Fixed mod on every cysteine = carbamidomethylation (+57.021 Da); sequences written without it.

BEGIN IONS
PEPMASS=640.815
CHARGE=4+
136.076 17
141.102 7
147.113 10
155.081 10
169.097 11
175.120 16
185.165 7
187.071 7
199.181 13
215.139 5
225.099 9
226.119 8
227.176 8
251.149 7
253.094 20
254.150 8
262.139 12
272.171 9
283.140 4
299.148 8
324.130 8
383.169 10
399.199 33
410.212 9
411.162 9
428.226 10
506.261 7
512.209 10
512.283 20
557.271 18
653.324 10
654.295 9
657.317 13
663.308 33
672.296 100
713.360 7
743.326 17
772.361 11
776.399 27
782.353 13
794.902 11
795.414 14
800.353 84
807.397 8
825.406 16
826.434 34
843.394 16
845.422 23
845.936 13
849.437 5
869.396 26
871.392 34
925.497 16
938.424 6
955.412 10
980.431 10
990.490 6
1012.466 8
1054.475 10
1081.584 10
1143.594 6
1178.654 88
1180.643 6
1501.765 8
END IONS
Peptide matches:
#1 ERAAEDAGATSADHPGVVSNILHDK | 0.99
Modified residues: none
Calculated monoisotopic mass: 2559.2314 Da
Intensity explained: 67%
Backbone bonds with an ion: 16 of 24
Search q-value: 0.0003
Source protein: nitric oxide dioxygenase (BJF96_g9975, A0A2J8EPV9)
Observed mass: 2559.231 Da
Order taken from the database: E1-A4, A12-H14, G16-V17, S19-I21
Fragment assignments: 147.11 -> y_1; 155.08 -> int PG; 187.07 -> int DA; 199.18 -> int IL-28; 225.10 -> int DH-28; 227.18 -> int IL; 251.15 -> int LH; 253.09 -> int DH; 254.15 -> int PGV; 262.14 -> y_2; 324.13 -> int ADH; 399.20 -> y_3; 410.21 -> b_4-18; 411.16 -> int SADH; 428.23 -> b_4; 512.28 -> y_4; 557.27 -> b_5; 654.30 -> b_6-18; 672.30 -> b_6; 743.33 -> b_7; 772.36 -> a_8; 782.35 -> b_8-18; 794.90 -> y_15^2; 800.35 -> b_8; 826.43 -> y_7; 843.39 -> a_9; 845.42 -> y_16^2; 871.39 -> b_9; 925.50 -> y_8; 955.41 -> b_10-17; 1081.58 -> y_10; 1178.65 -> y_11; 1501.77 -> y_14

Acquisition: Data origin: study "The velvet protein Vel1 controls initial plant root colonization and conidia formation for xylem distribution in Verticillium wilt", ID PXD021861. Source organism: Verticillium dahliae JR2. Conditions of this sample: strain: JR2; material: mycelium; medium: potato dextrose medium; time: 72 h growth; extract: GFP-Trap affinity pull-down. The peptides result from digestion with trypsin. Mass spectrometer used: Q Exactive HF. Processing: isotope clusters collapsed and converted to charge 1; other peaks left as measured.